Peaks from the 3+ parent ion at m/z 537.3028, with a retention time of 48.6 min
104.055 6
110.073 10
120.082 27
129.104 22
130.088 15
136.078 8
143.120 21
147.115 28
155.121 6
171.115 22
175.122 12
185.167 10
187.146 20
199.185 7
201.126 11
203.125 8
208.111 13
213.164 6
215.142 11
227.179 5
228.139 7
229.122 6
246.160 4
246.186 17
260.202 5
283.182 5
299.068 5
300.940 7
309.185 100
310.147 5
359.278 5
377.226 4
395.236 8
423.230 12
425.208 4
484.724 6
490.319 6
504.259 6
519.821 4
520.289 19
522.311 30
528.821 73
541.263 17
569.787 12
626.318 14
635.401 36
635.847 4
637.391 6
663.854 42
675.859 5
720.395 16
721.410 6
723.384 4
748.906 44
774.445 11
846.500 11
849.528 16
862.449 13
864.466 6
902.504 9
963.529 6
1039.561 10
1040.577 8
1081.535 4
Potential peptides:
1. LGIGMVHQHFMLVK (0.99)
Modifications: none | Formula: C74H120N20O16S2 | Monoisotopic mass: 1608.8633 Da | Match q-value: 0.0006 | Neutral mass: 1608.887 Da | Residues whose order the peaks leave open: G4-V6, H9-F10
Annotation:
  104.055 M immonium
  110.073 H immonium
  120.082 F immonium
  129.104 y1-H2O
  130.088 y1-NH3
  143.120 a2
  147.115 y1
  171.115 b2
  228.139 internal-GIG
  246.186 y2
  490.319 y4
  520.289 y8++
  626.318 b11++
  663.854 y11++
  720.395 y12++
  723.384 b13-H2O++
  748.906 y13++
  774.445 y6
  902.504 y7
  1039.561 y8

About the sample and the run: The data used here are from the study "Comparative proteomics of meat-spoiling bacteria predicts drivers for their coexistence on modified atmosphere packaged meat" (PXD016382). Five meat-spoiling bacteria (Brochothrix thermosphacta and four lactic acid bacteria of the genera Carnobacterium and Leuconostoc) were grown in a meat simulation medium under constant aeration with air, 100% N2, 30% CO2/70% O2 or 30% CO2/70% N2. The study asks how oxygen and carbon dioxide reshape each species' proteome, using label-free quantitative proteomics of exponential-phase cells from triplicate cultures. Proteolysis was carried out with trypsin. Recorded with HCD fragmentation (instrument: Q Exactive HF-X).